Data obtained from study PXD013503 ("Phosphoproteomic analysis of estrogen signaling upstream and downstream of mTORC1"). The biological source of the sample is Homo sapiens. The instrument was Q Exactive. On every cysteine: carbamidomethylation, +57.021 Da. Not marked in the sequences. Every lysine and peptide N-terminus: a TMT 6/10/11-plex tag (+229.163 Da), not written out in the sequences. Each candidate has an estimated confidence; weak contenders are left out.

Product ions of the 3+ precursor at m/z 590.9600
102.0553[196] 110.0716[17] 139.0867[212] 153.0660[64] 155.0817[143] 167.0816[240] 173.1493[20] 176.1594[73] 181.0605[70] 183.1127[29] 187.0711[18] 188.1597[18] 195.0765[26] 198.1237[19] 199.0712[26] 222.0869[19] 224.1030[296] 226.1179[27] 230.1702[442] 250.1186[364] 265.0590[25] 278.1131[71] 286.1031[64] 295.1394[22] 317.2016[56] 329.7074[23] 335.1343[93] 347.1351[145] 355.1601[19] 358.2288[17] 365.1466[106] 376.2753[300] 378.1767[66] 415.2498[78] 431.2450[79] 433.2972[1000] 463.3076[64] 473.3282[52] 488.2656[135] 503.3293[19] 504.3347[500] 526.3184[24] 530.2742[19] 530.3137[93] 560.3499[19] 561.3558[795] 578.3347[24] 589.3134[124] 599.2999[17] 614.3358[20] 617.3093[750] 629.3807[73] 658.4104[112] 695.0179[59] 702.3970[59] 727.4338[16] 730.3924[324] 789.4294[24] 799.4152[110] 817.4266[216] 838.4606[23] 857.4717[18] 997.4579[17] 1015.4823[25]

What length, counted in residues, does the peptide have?
It has 13 residues.

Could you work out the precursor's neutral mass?
1769.858 Da = 3 × (m/z − 1.00728).

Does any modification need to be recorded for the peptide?
Yes, report phosphorylation on S8.

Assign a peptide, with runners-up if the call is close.
SNGELSES(+79.97)PGAGK
Conf.: 0.98

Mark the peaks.
376.2753 y(1); 433.2972 y(2); 504.3347 y(3); 561.3558 y(4); 658.4104 y(5); 329.7074 y(5)^2; 317.2016 b(1); 431.2450 b(2); 488.2656 b(3); 617.3093 b(4); 730.3924 b(5); 817.4266 b(6); 727.4338 y(6)-H3PO4; 599.2999 b(4)-H2O; 799.4152 b(6)-H2O; 1015.4823 b(8)-H3PO4; 589.3134 a(4); 702.3970 a(5); 789.4294 a(6); 155.0817 int(PG); 187.0711 int(GE); 226.1179 int(PGA); 265.0590 int(S(+79.97)P); 102.0553 immonium E; 230.1702 whole tag

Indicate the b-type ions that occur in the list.
b1, b2, b3, b4, b5 and b6.